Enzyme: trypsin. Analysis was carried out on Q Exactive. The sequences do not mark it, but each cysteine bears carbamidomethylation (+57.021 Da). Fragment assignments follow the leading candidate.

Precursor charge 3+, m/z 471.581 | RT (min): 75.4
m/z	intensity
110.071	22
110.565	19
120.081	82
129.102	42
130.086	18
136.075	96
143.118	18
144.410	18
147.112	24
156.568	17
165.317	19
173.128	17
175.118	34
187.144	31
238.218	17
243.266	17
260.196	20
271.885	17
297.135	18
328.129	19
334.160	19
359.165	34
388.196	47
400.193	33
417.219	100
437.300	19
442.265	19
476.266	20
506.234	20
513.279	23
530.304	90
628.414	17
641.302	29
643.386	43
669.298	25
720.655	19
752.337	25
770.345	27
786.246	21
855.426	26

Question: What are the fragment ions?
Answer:
120.08 → imm. F
136.08 → imm. Y
175.12 → y_1
359.17 → b_3
400.19 → y_3-NH3
417.22 → y_3
442.27 → internal-TLLN
506.23 → b_4
513.28 → y_4-NH3
530.30 → y_4
641.30 → a_5
643.39 → y_5
669.30 → b_5
752.34 → b_6-H2O
770.35 → b_6

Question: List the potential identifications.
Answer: SRDFYTLLNQR
Probability: 0.99
Other candidates: -

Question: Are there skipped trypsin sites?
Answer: 1, C-terminal to R2.

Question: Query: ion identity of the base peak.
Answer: The peak at m/z 417.219 is assigned to y_3, which represents the last 3 residues (NQR), charge 1+.

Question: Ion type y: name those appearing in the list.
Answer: y1, y3, y4 and y5.